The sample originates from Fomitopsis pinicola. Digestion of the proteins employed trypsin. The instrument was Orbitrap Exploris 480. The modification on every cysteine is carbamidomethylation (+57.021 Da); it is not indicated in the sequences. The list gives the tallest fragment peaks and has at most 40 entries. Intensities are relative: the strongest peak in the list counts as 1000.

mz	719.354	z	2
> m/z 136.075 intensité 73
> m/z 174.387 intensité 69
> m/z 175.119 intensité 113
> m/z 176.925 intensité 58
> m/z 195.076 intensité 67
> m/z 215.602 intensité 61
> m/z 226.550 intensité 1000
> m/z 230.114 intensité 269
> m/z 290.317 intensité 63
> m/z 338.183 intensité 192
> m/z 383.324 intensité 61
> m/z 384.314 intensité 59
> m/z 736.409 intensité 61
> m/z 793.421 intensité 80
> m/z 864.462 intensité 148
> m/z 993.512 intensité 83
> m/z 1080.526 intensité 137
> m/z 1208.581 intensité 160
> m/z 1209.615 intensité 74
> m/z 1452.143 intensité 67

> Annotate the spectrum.
175.119	y1 +R
338.183	y2 +Y
736.409	y6
793.421	y7 +G
864.462	y8 +A
993.512	y9 +E
1080.526	y10 +S
1208.581	y11 +Q
230.114	b2 +TQ
136.075	imm Y

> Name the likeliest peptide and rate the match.
TQQSEAGAVIDYR
Assignment confidence: 99%
Other contenders: none

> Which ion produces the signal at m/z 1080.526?
m/z 1080.526 represents y10, namely the last 10 residues (SEAGAVIDYR), charge 1+.

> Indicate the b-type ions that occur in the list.
b2.

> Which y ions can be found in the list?
y1, y2, y6, y7, y8, y9, y10 and y11.

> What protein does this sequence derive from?
Aromatic-L-amino-acid decarboxylase (FOMPIDRAFT_1022928, S8FVR1, Fomitopsis schrenkii), residues 332 to 344.